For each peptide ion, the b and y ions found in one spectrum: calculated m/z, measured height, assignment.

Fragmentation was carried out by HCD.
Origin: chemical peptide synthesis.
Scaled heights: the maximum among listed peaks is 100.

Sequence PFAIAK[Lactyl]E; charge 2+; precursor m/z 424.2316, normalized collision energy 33
[316.166, 100] b(3)
[245.128, 48] b(2)
[148.060, 46] y(1)
[429.250, 21] b(4)
[348.177, 13] y(2)
[500.287, 12] b(5)
[302.171, 6] y(5)²⁺

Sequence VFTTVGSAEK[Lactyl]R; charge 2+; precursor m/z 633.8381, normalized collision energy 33
[719.368, 100] y(6)
[1020.532, 47] y(9)
[548.308, 42] b(5)
[818.437, 35] y(7)
[919.484, 29] y(8)
[247.144, 27] b(2)
[662.347, 16] y(5)
[375.235, 13] y(2)
[175.119, 10] y(1)
[575.315, 9] y(4)
[348.192, 5] b(3)
[504.278, 5] y(3)
[1167.600, 4] y(10)
[449.239, 2] b(4)
[360.188, 2] y(6)²⁺
[409.722, 1] y(7)²⁺
[763.398, 1] b(8)

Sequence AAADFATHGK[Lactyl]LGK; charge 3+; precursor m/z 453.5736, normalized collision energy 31
[143.081, 100] b(2)
[608.820, 82] y(11)²⁺
[573.301, 51] y(10)²⁺
[147.113, 44] y(1)
[644.338, 40] y(12)²⁺
[204.134, 40] y(2)
[515.788, 39] y(9)²⁺
[711.415, 38] y(6)
[574.356, 37] y(5)
[406.735, 29] y(7)²⁺
[812.462, 26] y(7)
[442.253, 24] y(8)²⁺
[883.500, 20] y(8)
[317.218, 15] y(3)
[356.211, 7] y(6)²⁺
[1030.568, 5] y(9)
[517.334, 5] y(4)
[393.182, 5] b(8)²⁺
[214.119, 4] b(3)
[1042.495, 2] b(10)
[329.146, 2] b(4)

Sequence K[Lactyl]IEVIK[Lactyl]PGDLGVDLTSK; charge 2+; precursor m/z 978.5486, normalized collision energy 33
[1101.579, 100] y(11)
[443.250, 40] b(3)
[314.207, 35] b(2)
[542.318, 30] b(4)
[1301.695, 29] y(12)
[1414.779, 14] y(13)
[563.304, 12] y(5)
[832.477, 11] y(8)
[147.113, 9] y(1)
[719.393, 8] y(7)
[655.403, 8] b(5)
[1642.890, 7] y(15)
[1004.526, 7] y(10)
[234.145, 6] y(2)
[448.277, 5] y(4)
[1513.847, 5] y(14)
[335.193, 5] y(3)
[947.504, 3] y(9)
[855.519, 3] b(6)

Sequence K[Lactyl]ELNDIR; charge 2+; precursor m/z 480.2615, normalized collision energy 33
[288.203, 100] y(2)
[175.119, 85] y(1)
[630.357, 68] y(5)
[759.400, 41] y(6)
[330.166, 25] b(2)
[517.273, 23] y(4)
[403.230, 14] y(3)
[443.250, 12] b(3)

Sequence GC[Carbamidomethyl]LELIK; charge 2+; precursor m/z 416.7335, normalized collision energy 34
[147.113, 100] y(1)
[260.197, 70] y(2)
[615.408, 45] y(5)
[218.059, 37] b(2)
[502.324, 26] y(4)
[373.281, 23] y(3)
[331.143, 5] b(3)
[460.186, 4] b(4)

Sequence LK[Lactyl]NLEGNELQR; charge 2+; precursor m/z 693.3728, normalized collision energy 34
[1072.538, 100] y(9)
[716.369, 43] y(6)
[845.411, 40] y(7)
[314.207, 32] b(2)
[958.495, 28] y(8)
[428.250, 23] b(3)
[175.119, 15] y(1)
[416.262, 6] y(3)
[303.178, 4] y(2)
[659.347, 4] y(5)
[541.334, 4] b(4)
[1272.654, 3] y(10)
[545.304, 3] y(4)
[636.831, 2] y(10)²⁺

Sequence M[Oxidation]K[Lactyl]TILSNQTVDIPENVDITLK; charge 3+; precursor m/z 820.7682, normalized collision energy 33
[1028.562, 100] y(9)
[675.375, 27] b(5)
[1256.673, 25] y(11)
[348.159, 22] b(2)
[514.785, 21] y(9)²⁺
[562.291, 20] b(4)
[147.113, 11] y(1)
[802.467, 11] y(7)
[474.329, 11] y(4)
[553.282, 10] b(9)²⁺
[589.356, 10] y(5)
[361.245, 9] y(3)
[1141.646, 8] y(10)
[449.206, 8] b(3)
[762.407, 7] b(6)
[931.509, 7] y(8)
[502.758, 7] b(8)²⁺
[1004.508, 6] b(8)
[1355.742, 6] y(12)
[876.450, 6] b(7)
[1319.651, 5] b(11)
[438.728, 5] b(7)²⁺
[260.197, 4] y(2)
[688.424, 4] y(6)
[1456.789, 3] y(13)
[338.191, 2] b(5)²⁺
[1105.556, 2] b(9)
[381.707, 2] b(6)²⁺
[893.465, 2] y(16)²⁺

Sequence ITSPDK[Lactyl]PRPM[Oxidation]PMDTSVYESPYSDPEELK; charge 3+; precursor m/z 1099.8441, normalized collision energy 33
[615.335, 100] y(5)
[1077.510, 56] y(9)
[1164.542, 37] y(10)
[1456.648, 21] y(12)
[1293.584, 20] y(11)
[817.394, 13] y(7)
[215.139, 11] b(2)
[147.113, 11] y(1)
[980.457, 9] y(8)
[730.362, 9] y(6)
[260.197, 7] y(2)
[872.402, 7] y(15)²⁺
[1292.583, 7] y(22)²⁺
[389.239, 6] y(3)
[539.259, 5] y(9)²⁺
[1642.748, 4] y(14)
[1392.641, 4] y(23)²⁺
[714.367, 3] b(6)

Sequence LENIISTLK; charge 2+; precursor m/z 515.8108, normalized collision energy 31
[788.488, 100] y(7)
[147.113, 81] y(1)
[243.134, 71] b(2)
[561.361, 65] y(5)
[448.277, 54] y(4)
[357.177, 37] b(3)
[917.530, 32] y(8)
[674.445, 29] y(6)
[361.245, 13] y(3)
[260.197, 10] y(2)
[281.184, 1] y(5)²⁺
[583.345, 1] b(5)

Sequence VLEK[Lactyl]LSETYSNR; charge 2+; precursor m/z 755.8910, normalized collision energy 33
[856.380, 100] y(7)
[969.464, 69] y(8)
[1298.622, 32] y(10)
[1169.580, 27] y(9)
[213.160, 26] b(2)
[640.305, 23] y(5)
[769.348, 19] y(6)
[175.119, 18] y(1)
[376.194, 11] y(3)
[342.202, 9] b(3)
[542.318, 9] b(4)
[539.257, 9] y(4)
[289.162, 3] y(2)

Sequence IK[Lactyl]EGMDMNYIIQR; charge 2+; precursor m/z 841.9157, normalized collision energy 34
[1369.624, 100] y(11)
[1240.581, 78] y(10)
[937.492, 39] y(7)
[314.207, 33] b(2)
[1052.519, 32] y(8)
[175.119, 32] y(1)
[416.262, 23] y(3)
[806.452, 16] y(6)
[529.346, 15] y(4)
[303.178, 12] y(2)
[1183.560, 12] y(9)
[443.250, 11] b(3)
[692.409, 9] y(5)
[500.271, 6] b(4)
[1569.740, 4] y(12)